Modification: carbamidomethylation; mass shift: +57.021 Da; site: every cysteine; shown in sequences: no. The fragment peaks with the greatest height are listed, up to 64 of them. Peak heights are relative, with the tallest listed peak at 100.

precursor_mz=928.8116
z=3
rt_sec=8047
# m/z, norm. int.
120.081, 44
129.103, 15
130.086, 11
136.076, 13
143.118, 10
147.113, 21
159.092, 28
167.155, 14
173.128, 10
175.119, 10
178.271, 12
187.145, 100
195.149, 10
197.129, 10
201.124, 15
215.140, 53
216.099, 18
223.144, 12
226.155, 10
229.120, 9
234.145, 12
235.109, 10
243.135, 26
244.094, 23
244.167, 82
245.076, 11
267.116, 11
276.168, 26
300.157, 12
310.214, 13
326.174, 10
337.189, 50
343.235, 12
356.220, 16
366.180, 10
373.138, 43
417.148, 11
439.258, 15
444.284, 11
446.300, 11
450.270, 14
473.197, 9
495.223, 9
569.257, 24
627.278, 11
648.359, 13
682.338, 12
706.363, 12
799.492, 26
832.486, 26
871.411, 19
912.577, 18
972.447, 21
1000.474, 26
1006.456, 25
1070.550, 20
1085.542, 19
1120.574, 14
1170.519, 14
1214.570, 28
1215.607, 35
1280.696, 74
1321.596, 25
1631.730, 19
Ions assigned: y1 +K (147.11), y2 +P (244.17), y3 +V (343.24), y4 +T (444.28), y7 +ELL (799.49), y8 +L (912.58), b2 +TL (215.14), b8 (972.45), b9 +L (1085.54), b10 +E (1214.57), y1-18 (129.10), y1-17 (130.09), y2-18 (226.16), b2-18 (197.13), a2 (187.15), int ELL (356.22), int IHD (366.18), int HDLE (495.22), immonium F (120.08), immonium W (159.09)
Likeliest peptide: TLMFNIHDLEWDDELLELLTVPK (prob. 90%)
Formula: C128H198N28O39S | Calculated monoisotopic mass: 2783.4092 Da | Mass error: +1.4 ppm | Share of listed intensity explained: 40% | Species: Staphylococcus aureus

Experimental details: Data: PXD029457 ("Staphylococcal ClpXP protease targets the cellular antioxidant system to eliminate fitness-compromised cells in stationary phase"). Sample origin: Staphylococcus aureus. Digested with trypsin. Instrument of acquisition: Orbitrap Fusion Lumos.